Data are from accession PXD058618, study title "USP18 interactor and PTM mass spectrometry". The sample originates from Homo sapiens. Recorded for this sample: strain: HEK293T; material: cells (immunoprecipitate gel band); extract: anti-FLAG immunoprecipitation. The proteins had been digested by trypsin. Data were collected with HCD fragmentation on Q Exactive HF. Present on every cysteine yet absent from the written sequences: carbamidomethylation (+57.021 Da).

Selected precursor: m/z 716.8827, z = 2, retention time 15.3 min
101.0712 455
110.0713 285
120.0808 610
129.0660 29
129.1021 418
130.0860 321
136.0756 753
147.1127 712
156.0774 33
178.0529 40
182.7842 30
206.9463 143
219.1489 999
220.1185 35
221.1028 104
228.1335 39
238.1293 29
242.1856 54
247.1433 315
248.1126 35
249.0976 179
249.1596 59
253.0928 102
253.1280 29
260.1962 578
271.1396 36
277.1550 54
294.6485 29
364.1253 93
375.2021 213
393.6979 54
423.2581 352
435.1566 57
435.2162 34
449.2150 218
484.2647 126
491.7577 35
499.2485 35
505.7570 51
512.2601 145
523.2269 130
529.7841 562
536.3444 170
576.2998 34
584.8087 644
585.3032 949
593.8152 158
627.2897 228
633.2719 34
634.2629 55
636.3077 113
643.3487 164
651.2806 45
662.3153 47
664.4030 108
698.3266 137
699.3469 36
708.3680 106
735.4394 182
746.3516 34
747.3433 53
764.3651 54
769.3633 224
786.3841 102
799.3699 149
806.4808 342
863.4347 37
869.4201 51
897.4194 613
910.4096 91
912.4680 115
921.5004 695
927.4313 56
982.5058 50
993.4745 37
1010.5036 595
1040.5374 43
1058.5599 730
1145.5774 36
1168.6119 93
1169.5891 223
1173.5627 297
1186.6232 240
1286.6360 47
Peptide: FVQHDAAQLYLK
Match probability: 99%
Chemical formula: C67H101N17O18 | Mass error: -0.1 ppm | Explained intensity: 87% | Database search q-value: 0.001 | Neutral mass: 1431.751 Da
Labelled peaks: a2 at 219.1489 | y10-NH3^2 at 585.3032 | Imm-Y at 136.0756 | y9 at 1058.5599 | y1 at 147.1127 | y8 at 921.5004 | y10-H2O^2 at 584.8087 | b8 at 897.4194 | Imm-F at 120.0808 | b9 at 1010.5036 | y2 at 260.1962 | y9^2 at 529.7841 | Imm-Q at 101.0712 | y1-H2O at 129.1021 | y3 at 423.2581 | y7 at 806.4808 | y1-NH3 at 130.0860 | b2 at 247.1433 | b10 at 1173.5627 | Imm-H at 110.0713 | y10 at 1186.6232 | b5 at 627.2897 | b7 at 769.3633 | y10-NH3 at 1169.5891 | b8^2 at 449.2150 | b3 at 375.2021 | y6 at 735.4394 | y4 at 536.3444 | y11^2 at 643.3487 | y10^2 at 593.8152 | b4 at 512.2601 | b6 at 698.3266 | a4 at 484.2647 | y5 at 664.4030 | p-NH3^2 at 708.3680 | internal-HD at 253.0928 | y10-H2O at 1168.6119 | internal-LY-CO at 249.1596 | y2-H2O at 242.1856 | internal-LY at 277.1550 | b9^2 at 505.7570 | a8 at 869.4201 | a9 at 982.5058 | b11 at 1286.6360 | internal-VQ at 228.1335 | b9-NH3 at 993.4745 | internal-AAQ at 271.1396 | a10 at 1145.5774